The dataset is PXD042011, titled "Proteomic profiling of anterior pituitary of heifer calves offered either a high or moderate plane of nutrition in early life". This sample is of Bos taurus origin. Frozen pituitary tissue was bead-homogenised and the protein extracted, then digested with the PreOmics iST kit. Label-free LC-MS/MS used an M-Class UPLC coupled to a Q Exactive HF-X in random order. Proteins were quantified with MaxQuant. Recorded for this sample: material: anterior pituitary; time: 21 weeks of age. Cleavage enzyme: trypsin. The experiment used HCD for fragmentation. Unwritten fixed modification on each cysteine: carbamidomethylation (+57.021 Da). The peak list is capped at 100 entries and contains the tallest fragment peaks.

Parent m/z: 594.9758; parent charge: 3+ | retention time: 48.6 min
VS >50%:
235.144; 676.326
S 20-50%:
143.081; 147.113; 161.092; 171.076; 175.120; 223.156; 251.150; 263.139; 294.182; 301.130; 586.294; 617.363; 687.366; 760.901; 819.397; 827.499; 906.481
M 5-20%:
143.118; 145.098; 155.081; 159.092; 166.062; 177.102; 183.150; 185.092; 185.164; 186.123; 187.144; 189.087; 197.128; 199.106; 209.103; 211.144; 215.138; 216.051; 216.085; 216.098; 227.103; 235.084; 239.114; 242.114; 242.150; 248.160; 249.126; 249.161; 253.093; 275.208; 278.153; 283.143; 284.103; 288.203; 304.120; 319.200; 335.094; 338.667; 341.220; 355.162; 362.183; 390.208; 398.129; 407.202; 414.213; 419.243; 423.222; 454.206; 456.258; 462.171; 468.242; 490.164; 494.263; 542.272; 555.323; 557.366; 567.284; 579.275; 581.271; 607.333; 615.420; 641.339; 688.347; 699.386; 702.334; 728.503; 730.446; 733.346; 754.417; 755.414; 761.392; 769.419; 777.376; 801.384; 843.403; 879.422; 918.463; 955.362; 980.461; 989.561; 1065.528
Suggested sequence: VYFPEQIHDVVHATK [almost certain, 99%]
Molecular formula: C83H123N21O23
Theoretical neutral mass: 1781.9101 Da
Intensity explained: 23%
Bonds covered: 9 of 14
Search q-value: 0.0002
Protein match: Neutral cholesterol ester hydrolase 1 (NCEH1, Q1JQE6)
Protein positions: 153-167
Protein's organism: Bos taurus
Precursor neutral mass: 1781.906 Da
Residues whose order the peaks leave open: V1-Y2, P4-I7, D9-V10
Assigned peaks: y1 = 147.113; y2 = 248.160; y3 = 319.200; y4 = 456.258; y5 = 555.323; y7 = 769.419; y8 = 906.481; y12++ = 687.366; y13++ = 760.901; b2 = 263.139; a2 = 235.144; internal PEQ = 355.162
Probable second peptide in the scan: YHIQVCTTTPCMLR [z=3] - y1 = 175.120; y2 = 288.203; b2 = 301.130; b3 = 414.213; y3 = 419.243; b4 = 542.272; y4 = 579.275; b5 = 641.339; y5 = 676.326; y6 = 777.376